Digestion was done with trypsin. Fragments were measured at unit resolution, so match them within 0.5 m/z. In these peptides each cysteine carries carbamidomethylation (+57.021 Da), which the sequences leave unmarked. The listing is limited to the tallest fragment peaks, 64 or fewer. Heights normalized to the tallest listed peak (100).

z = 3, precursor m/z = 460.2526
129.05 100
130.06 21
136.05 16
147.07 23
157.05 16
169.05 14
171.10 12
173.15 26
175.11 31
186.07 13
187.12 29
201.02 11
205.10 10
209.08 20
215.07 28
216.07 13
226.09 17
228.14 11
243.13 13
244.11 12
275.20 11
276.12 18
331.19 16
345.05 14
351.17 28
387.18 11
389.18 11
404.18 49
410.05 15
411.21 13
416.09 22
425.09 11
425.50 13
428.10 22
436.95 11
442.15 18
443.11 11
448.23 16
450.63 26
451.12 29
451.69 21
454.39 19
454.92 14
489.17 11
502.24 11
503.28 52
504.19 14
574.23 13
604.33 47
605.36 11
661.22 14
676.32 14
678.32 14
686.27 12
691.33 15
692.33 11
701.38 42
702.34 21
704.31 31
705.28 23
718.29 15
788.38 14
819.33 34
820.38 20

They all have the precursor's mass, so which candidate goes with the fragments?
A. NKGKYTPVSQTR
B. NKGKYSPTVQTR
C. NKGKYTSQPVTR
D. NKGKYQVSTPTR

B, which is NKGKYSPTVQTR.

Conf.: very high, 99%
Peaks accounted for: 136.05 [Y immonium]; 157.05 [y1-H2O]; 175.11 [y1]; 226.09 [b2-NH3]; 243.13 [b2]; 276.12 [y2]; 351.17 [y6^2]; 387.18 [y3-NH3]; 404.18 [y3]; 454.39 [precursor-H2O^3]; 503.28 [y4]; 504.19 [y4 M+1]; 604.33 [y5]; 605.36 [y5 M+1]; 678.32 [b6]; 701.38 [y6]; 702.34 [y6 M+1]; 788.38 [y7]